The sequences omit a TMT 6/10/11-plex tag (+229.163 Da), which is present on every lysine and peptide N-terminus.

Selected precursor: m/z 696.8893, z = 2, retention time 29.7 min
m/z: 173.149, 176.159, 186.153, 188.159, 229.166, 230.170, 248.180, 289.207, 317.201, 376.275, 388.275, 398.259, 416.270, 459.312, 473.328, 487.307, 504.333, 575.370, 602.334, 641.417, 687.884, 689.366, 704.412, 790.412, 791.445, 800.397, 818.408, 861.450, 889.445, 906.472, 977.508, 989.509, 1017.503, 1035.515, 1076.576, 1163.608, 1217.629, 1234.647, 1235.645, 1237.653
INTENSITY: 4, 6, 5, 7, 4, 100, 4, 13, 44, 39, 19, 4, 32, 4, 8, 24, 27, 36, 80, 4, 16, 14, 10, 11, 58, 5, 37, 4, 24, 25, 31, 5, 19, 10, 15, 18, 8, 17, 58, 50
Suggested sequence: SVADSEAQK, confident
Modified residues: only the fixed ones
Chemical formula: C53[13C]8H103N13[15N]2O21
Calculated mass: 1391.7662 Da
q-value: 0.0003
Precursor neutral mass: 1391.764 Da
Order taken from the database: none
Peak annotations: cleaved tag = 230.170, a1+ = 289.207, b1+ = 317.201, y1+ = 376.275, a2+ = 388.275, b2-H2O+ = 398.259, b2+ = 416.270, a3+ = 459.312, b3+ = 487.307, y2+ = 504.333, y3+ = 575.370, b4+ = 602.334, p-H2O++ = 687.884, b5+ = 689.366, y4+ = 704.412, a6+ = 790.412, y5+ = 791.445, b6-H2O+ = 800.397, b6+ = 818.408, a7+ = 861.450, b7+ = 889.445, y6+ = 906.472, y7+ = 977.508, a8+ = 989.509, b8+ = 1017.503, y8+ = 1076.576

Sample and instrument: Derived from Drosophila melanogaster. The sample: run type: fraction series; strain: w1118; material: thorax (skeletal muscle), male; mixed conditions: age 1 week and 8 weeks; fraction: 4. The proteins had been digested by trypsin. The mass spectrometer used was Orbitrap Fusion, with HCD as the fragmentation method.